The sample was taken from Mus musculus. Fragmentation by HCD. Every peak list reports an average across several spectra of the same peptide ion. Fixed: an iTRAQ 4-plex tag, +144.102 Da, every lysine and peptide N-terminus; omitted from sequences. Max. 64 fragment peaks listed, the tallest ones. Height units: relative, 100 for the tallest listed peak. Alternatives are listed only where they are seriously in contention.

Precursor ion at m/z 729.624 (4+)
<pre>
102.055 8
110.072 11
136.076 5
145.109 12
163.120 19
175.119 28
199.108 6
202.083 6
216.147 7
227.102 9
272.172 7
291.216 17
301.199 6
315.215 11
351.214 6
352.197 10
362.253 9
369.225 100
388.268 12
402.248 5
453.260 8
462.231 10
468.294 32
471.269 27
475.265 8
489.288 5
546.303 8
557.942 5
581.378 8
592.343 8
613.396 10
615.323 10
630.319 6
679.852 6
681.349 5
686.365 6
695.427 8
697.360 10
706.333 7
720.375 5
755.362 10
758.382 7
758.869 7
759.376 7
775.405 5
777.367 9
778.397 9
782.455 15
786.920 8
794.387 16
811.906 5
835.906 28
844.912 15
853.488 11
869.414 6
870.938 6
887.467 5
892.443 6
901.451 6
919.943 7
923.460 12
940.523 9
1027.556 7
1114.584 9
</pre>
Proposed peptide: AVSSPPTS[Phospho]PRPGSAATISSSASNIVPPR - uncertain; else AVSS[Phospho]PPTSPRPGSAATISSSASNIVPPR - outside chance; else AVSSPPT[Phospho]SPRPGSAATISSSASNIVPPR - outside chance; else AVSSPPTSPRPGS[Phospho]AATISSSASNIVPPR - outside chance
Fragment assignments (first sequence): y3 = 369.225, y4 = 468.294, b16-H2O^2 = 835.906, y1 = 175.119, b4-H2O = 471.269, b15^2 = 794.387, y7 = 782.455, b16^2 = 844.912, whole tag = 145.109, b2 = 315.215, y8 = 853.488, y3-NH3 = 352.197, y11 = 1114.584, y9 = 940.523, y6 = 695.427, y5 = 581.378, b14^2 iso1 = 759.376, y2 = 272.172, b14^2 = 758.869, b1 = 216.147, y10 = 1027.556, internal PT = 199.108, b17-H2O^2 = 892.443, y3-H2O = 351.214, internal SN = 202.083, b17^2 = 901.451, b3 = 402.248